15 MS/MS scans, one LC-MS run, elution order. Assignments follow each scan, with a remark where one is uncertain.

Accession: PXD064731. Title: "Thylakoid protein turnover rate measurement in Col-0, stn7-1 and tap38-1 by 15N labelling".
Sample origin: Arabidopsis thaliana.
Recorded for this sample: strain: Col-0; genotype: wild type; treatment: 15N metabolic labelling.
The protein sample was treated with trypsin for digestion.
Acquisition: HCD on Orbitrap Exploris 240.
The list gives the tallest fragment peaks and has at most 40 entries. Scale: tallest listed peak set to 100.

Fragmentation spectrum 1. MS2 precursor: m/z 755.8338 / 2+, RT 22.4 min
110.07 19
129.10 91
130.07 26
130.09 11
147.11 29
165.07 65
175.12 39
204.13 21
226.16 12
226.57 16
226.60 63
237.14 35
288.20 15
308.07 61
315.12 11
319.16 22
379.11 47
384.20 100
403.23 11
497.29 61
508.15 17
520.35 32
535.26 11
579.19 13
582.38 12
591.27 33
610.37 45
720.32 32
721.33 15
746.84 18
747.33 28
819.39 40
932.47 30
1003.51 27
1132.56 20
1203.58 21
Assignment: M[Oxidation]C[Carbamidomethyl]AEAIVEGSQN[Deamidated]GK
Conf.: 0.98
Next best: none
Formula: C59H99N17O25S2
Calculated monoisotopic mass: 1509.6439 Da
Backbone bonds with an ion: 10 of 13
From protein: Geranylgeranyl diphosphate reductase, chloroplastic (CHLP, Q9CA67)
Observed mass: 1509.653 Da
Fragment assignments: y1-H2O+ (129.10) | y1-NH3+ (130.09) | y1+ (147.11) | y2+ (204.13) | b2+ (308.07) | y3+ (319.16) | b3+ (379.11) | b4+ (508.15) | b5+ (579.19) | y6+ (591.27) | y7+ (720.32) | prec-NH3++ (747.33) | y8+ (819.39) | y9+ (932.47) | y10+ (1003.51) | y11+ (1132.56) | y12+ (1203.58)

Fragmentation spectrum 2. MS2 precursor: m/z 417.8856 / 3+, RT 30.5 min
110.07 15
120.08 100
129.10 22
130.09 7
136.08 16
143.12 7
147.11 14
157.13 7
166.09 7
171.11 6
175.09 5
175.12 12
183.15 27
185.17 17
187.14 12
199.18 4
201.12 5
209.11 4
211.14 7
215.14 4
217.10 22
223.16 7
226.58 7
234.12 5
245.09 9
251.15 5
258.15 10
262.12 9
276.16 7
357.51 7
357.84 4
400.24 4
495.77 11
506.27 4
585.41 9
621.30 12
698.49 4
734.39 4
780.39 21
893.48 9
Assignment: FNPLGFGKDEK
Conf.: 0.99
Next best: none
Formula: C58H86N14O17
Calculated monoisotopic mass: 1250.6295 Da
Backbone bonds with an ion: 5 of 10
From protein: Photosystem I chlorophyll a/b-binding protein 3-1, chloroplastic (LHCA3, Q9SY97)
Observed mass: 1250.635 Da
Fragment assignments: immonium F (120.08) | y1-H2O+ (129.10) | y1-NH3+ (130.09) | int LG-CO (143.12) | y1+ (147.11) | int LG (171.11) | int PL-CO (183.15) | int PL (211.14) | a2+ (234.12) | b2-NH3+ (245.09) | y2-H2O+ (258.15) | b2+ (262.12) | y2+ (276.16) | y9++ (495.77) | y7+ (780.39) | y8+ (893.48)

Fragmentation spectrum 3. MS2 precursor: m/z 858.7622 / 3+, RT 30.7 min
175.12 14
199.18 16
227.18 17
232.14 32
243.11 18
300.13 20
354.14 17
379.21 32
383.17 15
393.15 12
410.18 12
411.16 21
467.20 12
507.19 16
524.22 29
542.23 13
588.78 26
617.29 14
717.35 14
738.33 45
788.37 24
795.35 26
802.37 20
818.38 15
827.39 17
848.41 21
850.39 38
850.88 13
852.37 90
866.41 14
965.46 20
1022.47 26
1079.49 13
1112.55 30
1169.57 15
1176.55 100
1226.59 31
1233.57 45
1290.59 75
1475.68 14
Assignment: none found
Observed mass: 2573.265 Da

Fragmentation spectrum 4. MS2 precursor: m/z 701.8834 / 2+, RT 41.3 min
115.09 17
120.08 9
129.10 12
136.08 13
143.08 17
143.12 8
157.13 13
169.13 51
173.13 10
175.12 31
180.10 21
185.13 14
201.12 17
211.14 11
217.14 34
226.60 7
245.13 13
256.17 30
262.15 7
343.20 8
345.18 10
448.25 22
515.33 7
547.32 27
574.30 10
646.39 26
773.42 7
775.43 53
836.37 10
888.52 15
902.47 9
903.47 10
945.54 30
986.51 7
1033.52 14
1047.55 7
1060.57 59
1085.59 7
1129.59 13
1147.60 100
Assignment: AAISN[Deamidated]GIEVVSVSR
Conf.: 0.99
Next best: none
Formula: C59H103N17O22
Calculated monoisotopic mass: 1401.7464 Da
Backbone bonds with an ion: 11 of 13
Observed mass: 1401.752 Da
Fragment assignments: a2+ (115.09) | b2+ (143.08) | int AI-CO (157.13) | int IS-CO (173.13) | y1+ (175.12) | int AI (185.13) | int IS (201.12) | b3+ (256.17) | y2+ (262.15) | b4+ (343.20) | y4+ (448.25) | y5+ (547.32) | y11++ (574.30) | y6+ (646.39) | y7+ (775.43) | y8+ (888.52) | y9+ (945.54) | y10+ (1060.57) | y11-H2O+ (1129.59) | y11+ (1147.60)

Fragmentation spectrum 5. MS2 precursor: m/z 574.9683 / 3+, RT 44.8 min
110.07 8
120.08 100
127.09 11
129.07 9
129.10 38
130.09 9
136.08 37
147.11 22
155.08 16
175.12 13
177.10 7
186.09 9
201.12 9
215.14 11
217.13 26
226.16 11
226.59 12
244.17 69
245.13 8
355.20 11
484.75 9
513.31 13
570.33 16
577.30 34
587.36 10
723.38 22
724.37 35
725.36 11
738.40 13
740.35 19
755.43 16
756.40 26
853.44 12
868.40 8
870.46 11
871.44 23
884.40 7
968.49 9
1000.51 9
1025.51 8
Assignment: KLEAAGQGPFFGFQ[Deamidated]PK
Conf.: 0.95
Next best: none
Formula: C82H119N19O22
Calculated monoisotopic mass: 1721.8777 Da
Backbone bonds with an ion: 9 of 15
From protein: Light-harvesting complex-like protein OHP2, chloroplastic (OHP2, Q9FEC1)
Observed mass: 1721.883 Da
Fragment assignments: immonium F (120.08) | int GP-CO (127.09) | int AG (129.07) | y1-H2O+ (129.10) | y1-NH3+ (130.09) | y1+ (147.11) | int GP (155.08) | int GQ (186.09) | int PF-CO (217.13) | y2-H2O+ (226.16) | y2+ (244.17) | int PF (245.13) | y3-H2O+ (355.20) | y8++ (484.75) | b5+ (513.31) | b6+ (570.33) | y5+ (577.30) | y6+ (724.37) | y7+ (871.44) | y8+ (968.49) | y9+ (1025.51)

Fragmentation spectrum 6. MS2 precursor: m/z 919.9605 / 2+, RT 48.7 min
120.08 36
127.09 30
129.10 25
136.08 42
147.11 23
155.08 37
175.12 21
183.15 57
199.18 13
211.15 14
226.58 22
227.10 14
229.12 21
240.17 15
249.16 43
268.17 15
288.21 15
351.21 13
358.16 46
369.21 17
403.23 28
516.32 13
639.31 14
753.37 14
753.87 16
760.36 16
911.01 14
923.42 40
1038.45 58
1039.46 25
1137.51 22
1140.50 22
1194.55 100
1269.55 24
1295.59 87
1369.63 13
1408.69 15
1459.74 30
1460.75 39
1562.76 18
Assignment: IYGPITGVDYNDNQ[Deamidated]LR
Conf.: 0.50
Next best: IYGPITGVDYNDN[Deamidated]QLR (prob. 0.25); IYGPITGVDYN[Deamidated]DNQLR (prob. 0.20)
Localization is not certain.
Observed mass: 1837.906 Da
Fragment assignments under the best match: int GP-CO (127.09) | immonium Y (136.08) | int GP (155.08) | y1+ (175.12) | int PI-CO (183.15) | int PI (211.15) | a2+ (249.16) | int GPI (268.17) | y2+ (288.21) | int GPIT (369.21) | y13++ (753.37) | y13++ 13C (753.87) | y6+ (760.36) | y7+ (923.42) | y8+ (1038.45) | y9+ (1137.51) | y10+ (1194.55) | y11+ (1295.59) | y12+ (1408.69) | y14+ (1562.76)

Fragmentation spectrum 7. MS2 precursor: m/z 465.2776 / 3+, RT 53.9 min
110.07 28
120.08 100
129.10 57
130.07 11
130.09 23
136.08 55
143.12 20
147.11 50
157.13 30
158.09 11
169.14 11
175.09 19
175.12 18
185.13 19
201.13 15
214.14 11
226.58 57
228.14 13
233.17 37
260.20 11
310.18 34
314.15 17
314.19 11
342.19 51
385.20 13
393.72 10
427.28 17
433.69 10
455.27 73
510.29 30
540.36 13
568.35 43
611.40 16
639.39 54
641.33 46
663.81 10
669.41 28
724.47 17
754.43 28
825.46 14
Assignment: RNAILAIMSIYK at M+1
Conf.: 0.99
Next best: none
Formula: C63H109N17O16S
Calculated monoisotopic mass: 1391.7959 Da
Backbone bonds with an ion: 8 of 11
Observed mass: 1392.811 Da (M+1 peak)
Fragment assignments: y1-H2O+ (129.10) | y1-NH3+ (130.09) | immonium Y (136.08) | y1+ (147.11) | int AI-CO (157.13) | int AI (185.13) | int SI (201.13) | b4++ (228.14) | y2+ (310.18) | a3+ (314.19) | b3+ (342.19) | a4+ (427.28) | b4+ (455.27) | y4+ (510.29) | a5+ (540.36) | b5+ (568.35) | a6+ (611.40) | b6+ (639.39) | y5+ (641.33) | y6+ (754.43) | y7+ (825.46)

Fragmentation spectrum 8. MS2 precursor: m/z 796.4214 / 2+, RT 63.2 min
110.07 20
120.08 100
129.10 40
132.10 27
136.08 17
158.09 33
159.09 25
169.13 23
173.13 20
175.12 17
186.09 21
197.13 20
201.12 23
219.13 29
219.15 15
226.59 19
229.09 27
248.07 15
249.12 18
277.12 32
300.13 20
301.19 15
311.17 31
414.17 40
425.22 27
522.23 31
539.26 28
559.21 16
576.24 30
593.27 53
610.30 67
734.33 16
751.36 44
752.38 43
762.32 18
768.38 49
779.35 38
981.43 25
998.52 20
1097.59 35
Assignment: SKPETGEVIGVFESL
Conf.: 0.75
Next best: none
Observed mass: 1590.828 Da
Fragment assignments: immonium F (120.08) | y1+ (132.10) | y2-H2O+ (201.12) | y2+ (219.13) | b10+ (998.52) | b11+ (1097.59)

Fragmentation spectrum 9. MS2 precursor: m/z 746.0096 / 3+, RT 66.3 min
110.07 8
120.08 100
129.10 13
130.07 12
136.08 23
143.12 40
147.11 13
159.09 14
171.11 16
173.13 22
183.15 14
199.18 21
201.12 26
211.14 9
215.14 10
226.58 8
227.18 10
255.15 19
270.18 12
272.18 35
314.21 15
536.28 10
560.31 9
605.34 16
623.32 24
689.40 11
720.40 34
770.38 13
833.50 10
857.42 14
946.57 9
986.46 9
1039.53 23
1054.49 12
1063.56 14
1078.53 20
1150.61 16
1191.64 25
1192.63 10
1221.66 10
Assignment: GLFGIYHDWC[Carbamidomethyl]ESFSTYPR at M+1
Conf.: 0.90
Next best: none
Formula: C104H139N25O29S
Calculated monoisotopic mass: 2233.9891 Da
Backbone bonds with an ion: 7 of 17
Observed mass: 2235.007 Da (M+1 peak)
Fragment assignments: immonium H (110.07) | immonium F (120.08) | immonium Y (136.08) | a2+ (143.12) | immonium W (159.09) | b2+ (171.11) | y2-NH3+ (255.15) | y2+ (272.18) | y4+ (536.28) | y5+ (623.32) | y6+ (770.38) | y7+ (857.42) | y8+ (986.46)

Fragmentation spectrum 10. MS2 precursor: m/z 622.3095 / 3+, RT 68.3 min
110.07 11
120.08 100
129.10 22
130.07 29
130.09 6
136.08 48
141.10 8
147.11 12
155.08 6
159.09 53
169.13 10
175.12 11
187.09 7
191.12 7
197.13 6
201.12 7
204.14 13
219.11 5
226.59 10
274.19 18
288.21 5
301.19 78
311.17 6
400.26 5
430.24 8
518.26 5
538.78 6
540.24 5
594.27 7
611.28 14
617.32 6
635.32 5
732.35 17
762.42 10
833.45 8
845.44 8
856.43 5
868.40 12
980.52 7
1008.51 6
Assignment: GGPPGDLYVYLDVEDVR at M+1
Conf.: 0.90
Next best: none
Formula: C84H126N20O28
Calculated monoisotopic mass: 1862.9050 Da
Backbone bonds with an ion: 7 of 16
Observed mass: 1863.907 Da (M+1 peak)
Fragment assignments: immonium Y (136.08) | y1+ (175.12) | y2+ (274.19) | y4+ (518.26) | y5+ (617.32) | y6+ (732.35) | y7+ (845.44) | b9+ (856.43) | y8+ (1008.51)

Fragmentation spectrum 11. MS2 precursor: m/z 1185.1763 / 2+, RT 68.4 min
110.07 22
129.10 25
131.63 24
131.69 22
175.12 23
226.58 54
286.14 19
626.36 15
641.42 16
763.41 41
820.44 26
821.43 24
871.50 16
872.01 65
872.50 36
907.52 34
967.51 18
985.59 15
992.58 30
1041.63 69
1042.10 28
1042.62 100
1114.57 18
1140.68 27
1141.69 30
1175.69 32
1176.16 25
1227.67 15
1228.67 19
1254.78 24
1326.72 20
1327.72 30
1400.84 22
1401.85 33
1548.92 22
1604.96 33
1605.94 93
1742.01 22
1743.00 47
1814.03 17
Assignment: GVEVGLAHGFFLVGPFVKAGPLR at M+2
Conf.: 0.90
Next best: none
Formula: C114H175N29O26
Calculated monoisotopic mass: 2366.3263 Da
Backbone bonds with an ion: 10 of 22
From protein: Photosystem I reaction center subunit XI, chloroplastic (PSAL, Q9SUI4)
Observed mass: 2368.338 Da (M+2 peak)
Fragment assignments: immonium H (110.07) | a2+ (129.10) | y1+ (175.12) | b3+ (286.14) | b7+ (626.36) | y6+ (641.42) | b8+ (763.41) | b9+ (820.44) | y16++ (871.50) | y16++ 13C (872.01) | b10+ (967.51) | y10+ (1041.63) | b11+ (1114.57) | y11+ (1140.68) | y11+ 13C (1141.69) | prec-NH3++ (1175.69) | b12+ (1227.67) | b12+ 13C (1228.67) | b13+ (1326.72) | b13+ 13C (1327.72) | y13+ (1400.84) | y13+ 13C (1401.85) | y15+ (1604.96) | y16+ (1742.01)

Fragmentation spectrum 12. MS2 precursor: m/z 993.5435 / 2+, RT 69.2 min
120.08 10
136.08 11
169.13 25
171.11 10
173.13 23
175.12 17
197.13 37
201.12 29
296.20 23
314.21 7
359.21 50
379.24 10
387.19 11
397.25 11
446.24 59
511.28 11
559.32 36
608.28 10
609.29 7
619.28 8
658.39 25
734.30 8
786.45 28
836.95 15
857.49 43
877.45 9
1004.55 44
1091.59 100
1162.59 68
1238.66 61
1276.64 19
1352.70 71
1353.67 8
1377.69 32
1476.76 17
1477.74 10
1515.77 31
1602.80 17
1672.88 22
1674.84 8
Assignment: SLIPVVTNPSTGLVFGNN[Deamidated]R
Conf.: 0.80
Next best: SLIPVVTNPSTGLVFGN[Deamidated]NR (prob. 0.15)
Localization is not certain.
Observed mass: 1985.072 Da
Fragment assignments under the best match: immonium F (120.08) | a2+ (173.13) | y1+ (175.12) | b2+ (201.12) | b3-H2O+ (296.20) | b3+ (314.21) | int PVVT (397.25) | y5+ (608.28) | y16++ (836.95) | y8+ (877.45) | y11+ (1162.59) | y12+ (1276.64) | y13+ (1377.69) | y14+ (1476.76) | y16+ (1672.88)

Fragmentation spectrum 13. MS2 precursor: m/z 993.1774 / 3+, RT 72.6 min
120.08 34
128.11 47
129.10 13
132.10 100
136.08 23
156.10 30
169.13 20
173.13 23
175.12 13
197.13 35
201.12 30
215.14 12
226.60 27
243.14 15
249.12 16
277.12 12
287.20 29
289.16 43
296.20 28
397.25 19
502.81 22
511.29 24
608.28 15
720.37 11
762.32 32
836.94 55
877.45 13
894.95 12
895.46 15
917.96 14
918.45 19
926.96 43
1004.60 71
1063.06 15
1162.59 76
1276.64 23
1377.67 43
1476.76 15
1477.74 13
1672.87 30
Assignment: FEPC[Carbamidomethyl]GLNQLYAMNYGTIPVVHAVGGLR at M+1
Conf.: 0.50
Next best: none
Observed mass: 2976.510 Da (M+1 peak)
Fragment assignments: immonium F (120.08) | immonium Y (136.08) | y1+ (175.12) | a2+ (249.12) | b2+ (277.12) | y10++ (502.81) | y10+ (1004.60)

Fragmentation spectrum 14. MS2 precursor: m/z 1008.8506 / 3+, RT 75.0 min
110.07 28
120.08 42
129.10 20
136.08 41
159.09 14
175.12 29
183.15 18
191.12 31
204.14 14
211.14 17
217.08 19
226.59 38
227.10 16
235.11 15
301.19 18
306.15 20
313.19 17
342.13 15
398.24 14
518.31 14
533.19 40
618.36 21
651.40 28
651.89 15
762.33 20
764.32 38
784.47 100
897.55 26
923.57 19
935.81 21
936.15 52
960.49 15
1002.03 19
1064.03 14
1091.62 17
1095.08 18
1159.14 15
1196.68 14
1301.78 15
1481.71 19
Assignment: AFPDEFKWELNDETPLGHLPLTNALR at M+1
Conf.: 0.90
Next best: none
Formula: C139H207N35O41
Calculated monoisotopic mass: 3022.5189 Da
Backbone bonds with an ion: 8 of 25
From protein: Tetrapyrrole-binding protein, chloroplastic (GUN4, Q9LX31)
Observed mass: 3023.530 Da (M+1 peak)
Fragment assignments: immonium H (110.07) | immonium F (120.08) | immonium W (159.09) | y1+ (175.12) | a2+ (191.12) | int PDE (342.13) | y12++ (651.40) | y7+ (784.47) | y8+ (897.55) | y18++ (1002.03) | y10+ (1091.62) | y19++ (1095.08) | y20++ (1159.14) | y12+ (1301.78)

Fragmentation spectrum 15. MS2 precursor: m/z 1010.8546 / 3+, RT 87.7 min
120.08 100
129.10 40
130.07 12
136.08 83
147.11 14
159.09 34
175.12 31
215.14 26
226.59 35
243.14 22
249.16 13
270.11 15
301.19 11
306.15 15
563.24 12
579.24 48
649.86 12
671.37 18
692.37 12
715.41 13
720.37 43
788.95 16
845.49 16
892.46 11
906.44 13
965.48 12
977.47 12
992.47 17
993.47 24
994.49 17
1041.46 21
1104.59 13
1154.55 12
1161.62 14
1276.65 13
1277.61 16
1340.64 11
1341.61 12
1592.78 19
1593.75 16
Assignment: KVFSAHFGQLSIIFLWLSGM[Oxidation]YFHGAR at M+2
Conf.: 0.30
Next best: KVFSAHFGQ[Deamidated]LSIIFLWLSGM[Oxidation]YFHGAR at M+1 (prob. 0.30)
Deamidation and a 13C precursor both add about 1 Da.
Observed mass: 3029.542 Da (M+2 peak)
Fragment assignments under the best match: immonium F (120.08) | immonium Y (136.08) | immonium W (159.09) | y1+ (175.12) | int FSA (306.15) | y9+ (1041.46) | y10+ (1154.55) | y11+ (1340.64)